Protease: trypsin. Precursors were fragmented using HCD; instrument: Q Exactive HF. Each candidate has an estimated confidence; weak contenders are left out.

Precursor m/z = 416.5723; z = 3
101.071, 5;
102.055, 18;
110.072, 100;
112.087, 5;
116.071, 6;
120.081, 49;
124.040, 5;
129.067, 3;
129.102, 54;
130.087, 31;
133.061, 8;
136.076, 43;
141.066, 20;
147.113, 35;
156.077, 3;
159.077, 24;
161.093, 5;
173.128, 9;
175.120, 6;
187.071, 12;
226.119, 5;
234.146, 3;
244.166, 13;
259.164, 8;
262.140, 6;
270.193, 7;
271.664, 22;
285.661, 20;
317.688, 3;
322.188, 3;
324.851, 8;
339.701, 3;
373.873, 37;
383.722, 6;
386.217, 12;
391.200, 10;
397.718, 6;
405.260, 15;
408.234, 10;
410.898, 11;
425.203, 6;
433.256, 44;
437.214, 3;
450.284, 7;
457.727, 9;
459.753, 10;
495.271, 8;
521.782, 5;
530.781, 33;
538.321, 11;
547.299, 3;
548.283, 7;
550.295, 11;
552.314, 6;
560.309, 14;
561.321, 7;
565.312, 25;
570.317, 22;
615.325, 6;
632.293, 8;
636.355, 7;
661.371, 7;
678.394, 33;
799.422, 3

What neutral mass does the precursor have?
1246.695 Da, i.e. (m/z − 1.00728) × 3.

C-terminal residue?
Lysine (K).

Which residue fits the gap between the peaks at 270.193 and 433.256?
For a gap of 163.063, the match is tyrosine (Y), with residue mass 163.063.

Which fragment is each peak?
147.113: y(1) +K, 450.284: y(3) +RF, 565.312: y(4) +D, 678.394: y(5) +L, 339.701: y(5) 2+, 408.234: y(6) 2+ +H, 270.193: b(2) +RL, 433.256: b(3) +Y, 570.317: b(4) +H, 285.661: b(4) 2+, 129.102: y(1)-H2O, 130.087: y(1)-NH3, 547.299: y(4)-H2O, 548.283: y(4)-NH3, 661.371: y(5)-NH3, 391.200: b(6)-NH3 2+, 405.260: a(3), 410.898: precursor-NH3 3+, 110.072: imm. H, 112.087: imm. R-NH3, 120.081: imm. F, 136.076: imm. Y

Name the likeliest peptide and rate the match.
#1 RLYHLDRFK (0.99)

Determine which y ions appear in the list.
y1, y3, y4, y5 and y6.